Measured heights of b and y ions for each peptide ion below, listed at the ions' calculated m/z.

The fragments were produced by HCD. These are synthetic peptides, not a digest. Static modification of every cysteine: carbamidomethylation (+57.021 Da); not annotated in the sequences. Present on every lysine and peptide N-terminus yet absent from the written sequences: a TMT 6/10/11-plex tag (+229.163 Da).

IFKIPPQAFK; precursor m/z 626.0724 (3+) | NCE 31
343.254   50 b1
376.276   50 y1
410.250   60 y5^2
424.294   190 b3^2
458.776   579 y6^2
480.836   999 b4^2
490.323   20 b2
523.344   60 y2
529.362   60 b5^2
594.381   100 y3
641.918   100 b7^2
677.437   50 b8^2
693.947   20 y8^2
722.440   50 y4
750.971   20 b9^2
767.482   80 y9^2
819.493   180 y5
847.581   100 b3
916.545   549 y6
960.665   240 b4
1029.629   20 y7

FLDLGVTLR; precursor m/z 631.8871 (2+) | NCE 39
175.119   553 y1
288.203   85 y2
377.239   298 b1
389.251   42 y3
490.323   106 b2
545.341   106 y5
605.350   808 b3
658.425   999 y6
718.434   170 b4
773.452   149 y7
775.455   553 b5
874.524   276 b6
886.536   213 y8
975.571   149 b7

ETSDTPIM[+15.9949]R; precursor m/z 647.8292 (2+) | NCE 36
175.119   250 y1
359.213   166 b1
460.260   55 b2
547.292   55 b3
633.339   139 y5
662.319   999 b4
763.367   444 b5
860.420   28 b6
973.504   139 b7
1120.539   28 b8

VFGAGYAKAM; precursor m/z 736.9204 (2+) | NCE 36
150.058   10 y1
329.239   999 b1
476.307   320 b2
533.328   220 b3
578.353   250 y3
604.366   270 b4
626.876   460 b8^2
649.390   270 y4
661.387   160 b5
662.395   310 b9^2
812.454   80 y5
824.450   170 b6
869.475   220 y6
895.488   140 b7
940.512   90 y7
997.534   240 y8
1144.602   380 y9

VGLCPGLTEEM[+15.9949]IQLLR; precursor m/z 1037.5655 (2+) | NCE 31
175.119   230 y1
288.203   30 y2
329.239   490 b1
386.260   200 b2
401.287   30 y3
499.344   509 b3
529.346   40 y4
659.375   999 b4
708.382   60 y12^2
756.428   30 b5
789.465   40 y6
813.449   40 b6
918.508   90 y7
926.533   210 b7
1027.581   70 b8
1148.598   80 y9
1156.623   120 b9
1261.682   30 y10
1285.666   140 b10
1415.756   480 y12
1432.701   30 b11
1575.787   180 y13
1745.892   180 y15
1900.012   30 b15

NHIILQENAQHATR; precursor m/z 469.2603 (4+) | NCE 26
175.119   50 y1
241.140   210 b2^2
242.635   80 y4^2
276.167   50 y2
297.682   480 b3^2
306.664   20 y5^2
342.183   30 y6^2
344.213   50 b1
347.204   130 y3
354.224   250 b4^2
389.867   30 y10^3
399.204   60 y7^2
410.766   80 b5^2
427.562   20 y11^3
463.726   100 y8^2
465.256   290 y12^3
474.795   80 b6^2
481.272   999 b2
484.263   250 y4
509.946   20 b11^3
527.755   250 y9^2
539.316   80 b7^2
584.297   679 y10^2
594.356   210 b3
596.338   90 b8^2
612.321   90 y5
631.856   80 b9^2
640.839   519 y11^2
683.358   60 y6
695.886   20 b10^2
697.381   20 y12^2
707.440   80 b4
797.401   90 y7
820.524   30 b5
926.444   150 y8
948.583   10 b6
1054.502   70 y9
1167.587   10 y10

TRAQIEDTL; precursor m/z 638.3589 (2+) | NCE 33
132.102   30 y1
233.150   80 y2
343.711   40 b4^2
400.253   30 b5^2
464.774   140 b6^2
487.319   20 b2
522.288   999 b7^2
558.356   20 b3
572.812   170 b8^2
686.415   20 b4
799.499   10 b5
928.541   30 b6
1043.568   50 b7

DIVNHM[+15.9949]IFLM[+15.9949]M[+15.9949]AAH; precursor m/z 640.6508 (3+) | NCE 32
156.077   999 y1
227.114   180 y2
298.151   70 y3
345.197   60 b1
404.729   849 b5^2
445.186   60 y4
458.281   110 b2
478.247   789 b6^2
534.789   320 b7^2
557.350   170 b3
592.222   50 y5
608.323   270 b8^2
625.280   30 y10^2
664.865   160 b9^2
671.393   739 b4
705.306   70 y6
738.383   110 b10^2
788.378   190 y13^2
808.451   110 b5
811.901   50 b11^2
847.419   40 b12^2
852.374   130 y7
882.938   30 b13^2
955.487   10 b6
965.458   90 y8
1068.571   20 b7
1112.494   10 y9
1215.639   20 b8